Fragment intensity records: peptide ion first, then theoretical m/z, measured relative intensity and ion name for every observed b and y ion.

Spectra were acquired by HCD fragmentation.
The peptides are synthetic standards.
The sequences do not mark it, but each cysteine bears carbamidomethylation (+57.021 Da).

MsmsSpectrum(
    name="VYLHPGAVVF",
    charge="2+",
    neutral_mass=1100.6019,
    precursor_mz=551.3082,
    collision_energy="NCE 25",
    mass_to_charge=[166.086,263.139,265.155,419.235,468.769,513.282,589.334,738.393,837.462,839.477,936.530,1002.541],
    intensity=[84.8,40.3,23.7,9.7,10.2,11.2,3.4,11.6,100.0,22.8,64.8,3.2],
    assignment=["y1","b2","y2","b8^2","b9^2","b4","y6","b7","b8","y8","b9","y9"]
)

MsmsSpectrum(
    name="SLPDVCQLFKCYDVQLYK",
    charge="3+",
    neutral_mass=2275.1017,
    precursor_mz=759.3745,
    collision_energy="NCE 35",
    mass_to_charge=[147.113,201.123,298.176,310.176,551.319,608.805,650.387,765.414,882.926,928.477,932.460,989.974,1038.500,1088.508,1216.603,1363.672],
    intensity=[76.9,100.0,18.6,61.1,14.0,18.0,19.4,25.0,32.7,49.5,41.6,36.9,61.2,36.4,24.5,23.4],
    assignment=["y1","b2","b3","y2","y4","y9^2","y5","y6","y13^2","y7","y14^2","y15^2","y16^2","y8","y9","y10"]
)

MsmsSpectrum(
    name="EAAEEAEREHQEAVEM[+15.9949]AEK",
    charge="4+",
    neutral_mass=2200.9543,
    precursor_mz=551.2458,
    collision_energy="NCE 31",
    mass_to_charge=[147.113,201.087,272.124,276.155,347.193,494.228,525.742,534.579,558.258,601.272,623.271,640.779,644.286,667.965,722.339,793.376,836.883,901.405,922.419],
    intensity=[44.5,53.2,8.8,15.9,19.2,27.1,11.3,7.7,18.1,62.2,62.8,25.5,59.1,100.0,18.7,28.5,12.6,14.9,29.0],
    assignment=["y1","b2","b3","y2","y3","y4","y9^2","y13^3","y14^3","y15^3","y5","b11^2","y16^3","y17^3","y6","y7","y14^2","y15^2","y8"]
)

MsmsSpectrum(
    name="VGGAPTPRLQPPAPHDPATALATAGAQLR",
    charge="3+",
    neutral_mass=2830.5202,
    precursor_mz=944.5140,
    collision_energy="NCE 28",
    mass_to_charge=[175.119,214.119,285.156,483.256,489.280,537.806,544.320,586.333,621.851,670.378,716.405,738.907,746.897,787.442,795.423,796.421,844.947,849.494,880.466,900.526,927.995,930.989,966.508,971.563,977.553,1023.050,1058.568,1072.611,1074.605,1143.648,1175.143,1240.701,1242.695,1274.193,1355.728,1366.733,1476.807,1492.787,1589.839,1591.834],
    intensity=[11.5,8.9,8.6,2.5,6.3,6.8,7.7,2.1,6.4,2.6,14.2,16.3,4.9,24.4,23.3,63.3,5.9,2.6,10.2,18.0,21.8,4.5,7.6,13.2,44.4,6.3,2.5,14.2,4.7,9.0,2.4,100.0,71.5,6.2,24.4,2.1,3.7,4.5,5.0,8.2],
    assignment=["y1","b3","b4","b6","b10^2","b11^2","y5","b12^2","b13^2","b14^2","y7","b15^2","y15^2","y8","y16^2","b16^2","b17^2","b9","b18^2","y9","y19^2","b19^2","b20^2","y10","b10","b21^2","b22^2","y11","b11","y12","y23^2","y13","b13","y25^2","y14","y28^2","b15","y15","y16","b16"]
)

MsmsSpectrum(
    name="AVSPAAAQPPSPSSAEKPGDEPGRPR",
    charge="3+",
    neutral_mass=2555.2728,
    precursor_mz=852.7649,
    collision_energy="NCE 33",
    mass_to_charge=[171.113,175.119,258.145,272.172,291.677,355.198,356.198,426.235,428.273,485.294,490.749,497.272,554.797,568.309,582.347,654.836,696.367,698.352,711.390,741.868,790.395,833.911,882.437,883.438,923.453,930.964,980.491,987.974,994.993,1030.511,1066.030,1101.549,1108.586,1150.075,1193.591,1237.628,1579.782],
    intensity=[8.0,0.9,4.3,3.5,1.6,1.8,3.0,2.4,0.3,0.4,3.3,4.2,1.8,3.9,10.7,0.5,3.3,0.6,17.5,0.5,5.1,4.2,15.3,5.0,3.2,100.0,4.8,1.0,5.8,13.0,6.5,3.0,2.5,7.1,3.7,0.5,0.6],
    assignment=["b2","y1","b3","y2","y5^2","b4","y6^2","b5","y3","y4","y9^2","b6","y10^2","b7","y5","y12^2","b8","y13^2","y6","y14^2","y15^2","y16^2","y17^2","y8","b20^2","y18^2","y9","b21^2","y19^2","y20^2","y21^2","y22^2","y10","y23^2","y24^2","y11","y15"]
)

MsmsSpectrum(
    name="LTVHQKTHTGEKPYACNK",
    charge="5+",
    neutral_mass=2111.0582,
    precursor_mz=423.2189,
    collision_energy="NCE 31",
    mass_to_charge=[131.081,147.113,215.139,261.156,290.166,376.673,421.186,435.540,440.721,492.223,533.753,554.607,584.277,600.293,652.806,655.287,703.330,752.340,767.378,831.407,1066.499],
    intensity=[6.7,23.1,11.3,11.6,5.0,59.7,18.1,8.4,6.4,52.2,24.0,7.8,42.4,100.0,7.9,38.0,10.3,71.4,10.8,8.9,7.4],
    assignment=["y2^2","y1","b2","y2","b5^2","y6^2","y3","y11^3","y7^2","y4","y9^2","y14^3","y10^2","y15^3","y11^2","y5","y12^2","y6","y13^2","y14^2","y9"]
)

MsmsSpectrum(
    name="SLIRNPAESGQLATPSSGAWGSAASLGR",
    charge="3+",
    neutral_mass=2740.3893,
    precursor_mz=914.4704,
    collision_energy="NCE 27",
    mass_to_charge=[175.119,201.123,232.140,345.224,432.257,441.246,470.309,484.762,503.294,513.272,560.281,574.331,577.302,584.352,633.844,652.323,661.363,669.362,702.847,718.384,719.886,752.441,768.412,794.908,881.484,904.464,919.474,968.516,975.501,1012.513,1025.537,1032.522,1079.530,1119.554,1136.551,1153.596,1155.577,1206.586,1214.602,1266.680,1303.639,1337.717,1404.687,1438.765,1475.724,1588.808],
    intensity=[4.4,5.1,6.6,4.3,7.4,1.9,3.7,4.9,5.4,4.8,1.6,6.0,40.4,10.4,30.8,67.1,8.7,22.7,22.7,30.6,30.1,10.8,2.4,2.5,23.8,26.3,2.9,7.0,6.7,1.9,5.9,16.2,2.0,11.3,1.3,22.8,4.4,10.0,2.1,11.2,100.0,15.8,21.5,26.9,9.7,2.3],
    assignment=["y1","b2","y2","y3","y4","b8^2","b4","b9^2","y5","b10^2","y12^2","y6","b11^2","b5","b12^2","y14^2","y7","b13^2","y15^2","y8","b14^2","b7","b15^2","y17^2","b8","y9","b19^2","b9","y10","b20^2","b10","y11","y23^2","y12","y24^2","b11","b24^2","y13","y25^2","b12","y14","b13","y15","b14","y16","y17"]
)

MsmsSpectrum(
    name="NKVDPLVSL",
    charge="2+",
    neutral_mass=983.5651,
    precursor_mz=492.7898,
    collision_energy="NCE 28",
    mass_to_charge=[132.102,219.134,243.145,277.650,318.202,334.192,342.214,383.727,427.243,457.241,528.339,554.293,667.377,766.446,853.478],
    intensity=[21.7,100.0,6.0,2.7,4.8,4.2,6.9,4.2,4.0,19.7,4.9,13.0,69.0,53.8,8.3],
    assignment=["y1","y2","b2","b5^2","y3","b6^2","b3","b7^2","b8^2","b4","y5","b5","b6","b7","b8"]
)

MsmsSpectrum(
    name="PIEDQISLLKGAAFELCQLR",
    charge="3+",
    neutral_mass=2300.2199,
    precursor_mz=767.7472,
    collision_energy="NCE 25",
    mass_to_charge=[175.119,211.144,340.187,416.262,455.214,483.247,576.292,583.272,646.843,689.376,696.356,703.385,803.443,806.933,818.419,859.985,863.475,924.014,965.487,981.527,1009.556,1036.524,1046.049,1102.591,1164.583],
    intensity=[23.2,62.0,12.7,8.9,13.4,7.9,15.3,19.8,17.3,21.0,22.4,20.2,32.6,20.6,19.3,12.1,11.3,21.7,38.1,26.9,19.9,25.8,100.0,25.3,30.1],
    assignment=["y1","b2","b3","y3","b4","y7^2","y4","b5","y11^2","y5","b6","y12^2","y14^2","b15^2","y6","y15^2","b16^2","y16^2","y7","y17^2","b9","y8","y18^2","y19^2","y10"]
)

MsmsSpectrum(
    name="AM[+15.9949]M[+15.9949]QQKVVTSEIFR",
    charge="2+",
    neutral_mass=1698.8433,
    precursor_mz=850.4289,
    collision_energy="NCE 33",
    mass_to_charge=[175.119,219.080,322.187,435.271,651.346,741.393,752.394,851.462,950.531,1078.625,1206.684,1334.743],
    intensity=[27.5,19.6,16.3,10.9,18.8,31.5,50.4,99.1,100.0,69.4,42.5,13.7],
    assignment=["y1","b2","y2","y3","y5","y12^2","y6","y7","y8","y9","y10","y11"]
)